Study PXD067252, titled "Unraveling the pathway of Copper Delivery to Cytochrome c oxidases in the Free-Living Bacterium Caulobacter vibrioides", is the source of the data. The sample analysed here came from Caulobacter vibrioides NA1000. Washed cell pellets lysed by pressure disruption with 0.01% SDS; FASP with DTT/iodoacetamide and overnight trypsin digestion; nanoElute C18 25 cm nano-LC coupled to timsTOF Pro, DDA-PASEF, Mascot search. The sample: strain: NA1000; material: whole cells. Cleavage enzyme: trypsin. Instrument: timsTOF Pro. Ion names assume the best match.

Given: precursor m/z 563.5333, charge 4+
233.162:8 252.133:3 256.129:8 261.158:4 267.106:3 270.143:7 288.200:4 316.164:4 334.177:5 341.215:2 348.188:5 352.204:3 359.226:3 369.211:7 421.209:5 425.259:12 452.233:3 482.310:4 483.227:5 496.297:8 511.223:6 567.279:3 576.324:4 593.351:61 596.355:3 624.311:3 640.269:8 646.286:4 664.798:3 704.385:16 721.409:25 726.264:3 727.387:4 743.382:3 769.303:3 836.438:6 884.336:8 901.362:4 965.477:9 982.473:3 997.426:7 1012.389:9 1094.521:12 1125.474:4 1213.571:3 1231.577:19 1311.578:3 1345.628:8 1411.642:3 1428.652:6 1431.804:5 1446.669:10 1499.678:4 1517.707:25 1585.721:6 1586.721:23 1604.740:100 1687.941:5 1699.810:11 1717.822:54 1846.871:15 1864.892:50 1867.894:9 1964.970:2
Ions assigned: {"y14": 1604.74, "y5": 593.35, "y15": 1717.82, "y16": 1864.89, "y13": 1517.71, "y6": 721.41, "y14-H2O": 1586.72, "y10": 1231.58, "y6-NH3": 704.39, "y16-H2O": 1846.87, "y3": 425.26, "y9": 1094.52, "y15-H2O": 1699.81, "y12": 1446.67, "y8": 965.48, "y11": 1345.63, "y4": 496.30, "internal-FL-CO": 233.16, "b4-H2O": 369.21, "b3-H2O": 270.14, "y7": 836.44, "y12-H2O": 1428.65, "internal-SVF": 334.18, "internal-SSVF": 421.21, "internal-FLS": 348.19, "y2": 288.20, "internal-SVF-H2O": 316.16, "y5-NH3": 576.32, "internal-FL": 261.16, "y11-NH3++": 664.80, "internal-HE": 267.11, "y10-H2O": 1213.57}
Proposed peptide: LSSVFLSATNHEEDQPAHLR (99%)
Modified residues: none | Theoretical neutral mass: 2250.1029 Da | Share of listed intensity explained: 79% | From protein: Electron transfer flavoprotein-ubiquinone oxidoreductase (fzeA, A0A0H3C7Z9) | Species: Caulobacter vibrioides | Residues whose order the peaks leave open: L1-V4, L19-R20